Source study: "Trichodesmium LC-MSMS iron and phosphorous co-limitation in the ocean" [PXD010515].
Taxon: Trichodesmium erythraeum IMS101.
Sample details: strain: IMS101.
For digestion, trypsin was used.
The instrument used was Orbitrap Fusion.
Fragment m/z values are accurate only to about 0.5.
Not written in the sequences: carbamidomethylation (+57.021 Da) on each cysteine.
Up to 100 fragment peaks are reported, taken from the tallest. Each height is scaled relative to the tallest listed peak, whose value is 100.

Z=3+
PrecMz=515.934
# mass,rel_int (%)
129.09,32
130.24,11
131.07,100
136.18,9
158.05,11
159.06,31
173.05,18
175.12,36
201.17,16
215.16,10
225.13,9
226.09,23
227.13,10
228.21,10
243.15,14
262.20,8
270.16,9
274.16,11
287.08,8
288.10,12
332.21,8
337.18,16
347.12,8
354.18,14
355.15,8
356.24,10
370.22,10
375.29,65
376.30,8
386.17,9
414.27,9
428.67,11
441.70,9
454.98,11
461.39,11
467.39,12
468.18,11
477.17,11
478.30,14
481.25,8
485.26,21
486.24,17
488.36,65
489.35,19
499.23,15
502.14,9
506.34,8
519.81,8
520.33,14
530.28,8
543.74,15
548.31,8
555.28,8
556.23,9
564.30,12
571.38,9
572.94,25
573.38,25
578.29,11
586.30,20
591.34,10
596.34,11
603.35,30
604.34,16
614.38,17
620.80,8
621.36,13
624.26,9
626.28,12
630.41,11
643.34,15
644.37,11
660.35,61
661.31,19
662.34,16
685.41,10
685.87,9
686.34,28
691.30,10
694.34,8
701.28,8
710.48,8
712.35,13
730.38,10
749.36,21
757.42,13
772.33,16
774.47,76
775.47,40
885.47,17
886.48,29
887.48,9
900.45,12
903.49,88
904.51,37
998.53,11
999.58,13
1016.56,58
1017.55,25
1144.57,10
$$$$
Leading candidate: SAENKLENGDITVR (very strong)
Calculated mass: 1544.7794 Da
Cleavages seen: 13 of 13
Fragment annotation: 131.07 a2+, 903.49 y8+, 774.47 y7+, 375.29 y3+, 488.36 y4+, 660.35 y6+, 1016.56 y9+, 775.47 y7+ M+1, 904.51 y8+ M+1, 175.12 y1+, 159.06 b2+, 603.35 y5+, 886.48 b8+, 686.34 b13++, 572.94 y10++, 1017.55 y9+ M+1, 586.30 b11++ or y5-NH3+, 661.31 y6+ M+1, 489.35 y4+ M+1, 772.33 b7+, 604.34 y5+ M+1, 643.34 b6+, 288.10 b3+, 274.16 y2+, 730.38 y13++, 1144.57 y10+, 887.48 b8+ M+1, 270.16 b3-H2O+, 376.30 y3+ M+1, 530.28 b5+, 694.34 y12++, 620.80 y11-H2O++